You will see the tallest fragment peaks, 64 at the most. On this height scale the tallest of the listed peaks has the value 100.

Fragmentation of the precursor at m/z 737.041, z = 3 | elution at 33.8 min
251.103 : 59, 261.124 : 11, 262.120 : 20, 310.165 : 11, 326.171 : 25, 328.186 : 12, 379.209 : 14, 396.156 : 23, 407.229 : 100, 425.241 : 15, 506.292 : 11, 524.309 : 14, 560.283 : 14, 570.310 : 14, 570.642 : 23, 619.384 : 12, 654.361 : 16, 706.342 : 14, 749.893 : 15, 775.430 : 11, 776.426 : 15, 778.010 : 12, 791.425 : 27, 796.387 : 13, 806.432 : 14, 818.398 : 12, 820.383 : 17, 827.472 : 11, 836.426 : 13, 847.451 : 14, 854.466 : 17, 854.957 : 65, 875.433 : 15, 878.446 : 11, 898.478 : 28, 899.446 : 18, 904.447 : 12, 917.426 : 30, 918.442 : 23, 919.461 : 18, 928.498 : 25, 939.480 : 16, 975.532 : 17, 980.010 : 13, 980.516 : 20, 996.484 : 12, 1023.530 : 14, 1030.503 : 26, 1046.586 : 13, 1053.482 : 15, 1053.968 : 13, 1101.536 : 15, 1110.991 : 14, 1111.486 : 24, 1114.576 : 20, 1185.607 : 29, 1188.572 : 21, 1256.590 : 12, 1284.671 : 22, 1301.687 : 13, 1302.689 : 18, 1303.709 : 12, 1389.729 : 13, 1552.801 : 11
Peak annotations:
* 407.229 = y3
* 506.292 = y4
* 619.384 = y5
* 791.425 = y7
* 928.498 = y8
* 1114.576 = y9
* 1185.607 = y10
* 1284.671 = y11
* 749.893 = y13++
* 806.432 = y14++
* 854.957 = y15++
* 898.478 = y16++
* 980.010 = y17++
* 1023.530 = y18++
* 251.103 = b2
* 396.156 = b3-H2O
* 326.171 = int PLD
* 328.186 = int LDV
* 425.241 = int PLDV
* 524.309 = int PLDVV
* 980.516 = y17++ iso1
ID: YSYSPLDVVAWHGN[Deamidated]LVPYK 0.98
Modifications: deamidation on N14
Molecular formula: C106H149N23O29
Calculated mass: 2208.0892 Da
Precursor neutral mass: 2208.101 Da
Order taken from the database: D7-V8, G13-N14, P17-K19

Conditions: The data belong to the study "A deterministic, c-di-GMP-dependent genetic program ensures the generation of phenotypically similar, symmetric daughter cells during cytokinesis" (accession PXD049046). The specimen is from Myxococcus xanthus. The sample: material: cells; treatment: biotin 100 µM and cephalexin 35 µg/ml; time: 4 h; medium: 1% CTT liquid medium; extract: streptavidin enrichment of biotinylated proteins, on-bead tryptic digest. enzyme=trypsin. Fragmentation: HCD; instrument: Orbitrap Exploris 480.